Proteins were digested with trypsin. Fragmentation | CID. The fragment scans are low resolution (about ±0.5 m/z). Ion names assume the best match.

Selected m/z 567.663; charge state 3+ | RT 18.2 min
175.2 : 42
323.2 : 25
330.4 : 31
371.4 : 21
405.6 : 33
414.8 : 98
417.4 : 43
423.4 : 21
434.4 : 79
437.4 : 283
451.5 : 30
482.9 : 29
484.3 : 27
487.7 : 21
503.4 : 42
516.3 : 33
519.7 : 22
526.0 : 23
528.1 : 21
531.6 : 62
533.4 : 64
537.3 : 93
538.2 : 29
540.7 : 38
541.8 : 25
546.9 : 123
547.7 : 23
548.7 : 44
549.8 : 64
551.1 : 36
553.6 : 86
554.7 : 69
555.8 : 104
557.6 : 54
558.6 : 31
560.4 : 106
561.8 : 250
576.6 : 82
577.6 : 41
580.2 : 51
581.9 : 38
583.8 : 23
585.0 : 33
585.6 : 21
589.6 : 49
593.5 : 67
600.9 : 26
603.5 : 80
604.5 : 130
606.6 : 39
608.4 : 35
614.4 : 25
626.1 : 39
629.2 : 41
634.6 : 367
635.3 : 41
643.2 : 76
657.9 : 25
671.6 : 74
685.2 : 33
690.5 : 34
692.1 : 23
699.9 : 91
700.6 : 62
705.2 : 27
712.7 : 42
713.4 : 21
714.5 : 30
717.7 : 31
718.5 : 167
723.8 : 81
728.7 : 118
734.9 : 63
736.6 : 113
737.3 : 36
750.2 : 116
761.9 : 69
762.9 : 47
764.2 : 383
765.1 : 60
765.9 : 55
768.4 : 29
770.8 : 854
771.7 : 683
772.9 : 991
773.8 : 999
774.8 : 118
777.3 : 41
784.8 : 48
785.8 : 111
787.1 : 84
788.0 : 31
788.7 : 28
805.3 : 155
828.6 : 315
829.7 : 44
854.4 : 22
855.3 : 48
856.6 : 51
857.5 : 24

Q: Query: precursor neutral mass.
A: Mass (neutral) 1699.967 Da, computed as (m/z − 1.00728) × 3.

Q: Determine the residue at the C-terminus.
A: Arginine, R.

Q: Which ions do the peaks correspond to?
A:
mz,ion
175.2,y1+
516.3,y6+
603.5,y7+
828.6,y9+
414.8,y9++
634.6,y13++
533.4,b2+
604.5,b3+
437.4,b5++
699.9,b11++
728.7,b12++
764.2,b13++
561.8,precursor-H2O+++
829.7,y9+ isotope

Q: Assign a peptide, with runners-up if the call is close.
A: [TMTpro]-EVALRPQSVGGGAR, probability 99%

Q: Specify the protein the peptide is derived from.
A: Protein KHNYN (KHNYN, O15037), residues 284 to 297.